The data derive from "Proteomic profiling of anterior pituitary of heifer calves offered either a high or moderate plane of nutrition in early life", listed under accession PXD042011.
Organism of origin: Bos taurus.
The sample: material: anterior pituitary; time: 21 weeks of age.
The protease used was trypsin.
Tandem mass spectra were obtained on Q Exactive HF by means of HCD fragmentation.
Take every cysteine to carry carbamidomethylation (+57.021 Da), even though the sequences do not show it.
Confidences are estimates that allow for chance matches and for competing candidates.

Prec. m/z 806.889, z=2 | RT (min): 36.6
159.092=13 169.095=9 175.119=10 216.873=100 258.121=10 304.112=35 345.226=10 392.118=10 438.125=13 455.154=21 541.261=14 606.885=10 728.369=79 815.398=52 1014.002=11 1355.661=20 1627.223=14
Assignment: WAPSENLSPGPGSTGR
Confidence: 0.90
Mods: none
Chemical formula: C69H105N21O24
Theoretical neutral mass: 1611.7641 Da
Share of listed intensity explained: 46%
Bond coverage: 4 of 15
From protein: WD repeat domain 73 (WDR73, A0AAA9TA72)
Measured neutral mass: 1611.763 Da
Residues the ladder does not order: W1-A2, P3-L7, P9-G15
Fragment annotation:
* 728.369 = y8
* 815.398 = y9
* 1355.661 = y14
* 541.261 = internal PSENL
* 159.092 = imm. W
* 175.119 = y1
* 258.121 = b2